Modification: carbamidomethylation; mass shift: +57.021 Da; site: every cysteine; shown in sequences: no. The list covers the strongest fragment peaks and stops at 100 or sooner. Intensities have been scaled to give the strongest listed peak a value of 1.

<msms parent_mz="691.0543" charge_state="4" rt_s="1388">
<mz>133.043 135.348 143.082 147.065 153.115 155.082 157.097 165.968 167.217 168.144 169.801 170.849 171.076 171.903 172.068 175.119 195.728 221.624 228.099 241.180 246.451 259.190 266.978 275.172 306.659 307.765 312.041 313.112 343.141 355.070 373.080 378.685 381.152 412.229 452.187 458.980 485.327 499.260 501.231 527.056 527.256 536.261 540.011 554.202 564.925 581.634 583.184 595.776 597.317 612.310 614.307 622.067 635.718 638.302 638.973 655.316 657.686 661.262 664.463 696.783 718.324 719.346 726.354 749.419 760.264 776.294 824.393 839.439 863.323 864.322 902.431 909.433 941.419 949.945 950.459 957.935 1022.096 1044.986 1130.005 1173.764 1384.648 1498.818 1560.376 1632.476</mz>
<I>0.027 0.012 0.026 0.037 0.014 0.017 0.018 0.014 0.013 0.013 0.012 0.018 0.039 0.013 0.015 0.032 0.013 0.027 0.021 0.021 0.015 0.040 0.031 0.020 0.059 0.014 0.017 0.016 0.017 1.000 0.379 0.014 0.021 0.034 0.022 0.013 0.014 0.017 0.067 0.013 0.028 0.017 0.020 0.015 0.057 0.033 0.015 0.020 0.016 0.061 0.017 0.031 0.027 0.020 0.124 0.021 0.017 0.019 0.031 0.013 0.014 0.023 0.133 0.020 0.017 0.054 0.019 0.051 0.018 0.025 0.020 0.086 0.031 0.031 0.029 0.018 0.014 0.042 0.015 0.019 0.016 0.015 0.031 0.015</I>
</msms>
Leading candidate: (+42.01)-KSDGACDSPSSDKENSSQIAQDHQK
Assignment confidence: fairly high, 90%
Mass error: -0.4 ppm; Matched intensity: 14%; Backbone bonds with an ion: 11 of 24; Protein match: Tyrosine-protein kinase BAZ1B (BAZ1B, Q9UIG0); Protein positions: 151-175; Species: Homo sapiens; Residues whose order the peaks leave open: K1-A5, P9-K13, E14-Q18, Q24-K25
What each peak is:
* 133.043 = imm(C(cam))
* 275.172 = y2
* 412.229 = y3
* 501.231 = b5
* 527.256 = y4
* 655.316 = y5
* 661.262 = b6
* 726.354 = y6
* 776.294 = b7
* 839.439 = y7
* 863.323 = b8
* 949.945 = y17(2+)
* 1384.648 = y12

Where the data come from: Sample source (organism): Homo sapiens. The sample: clinical group: histologically normal; time: fetal; material: ovary; extract: SDS-PAGE gel protein fractionation; method: gel fractionation, LTQ Orbitrap Velos; fraction: 05. The peptides come from proteins digested with trypsin. Fragmentation | HCD.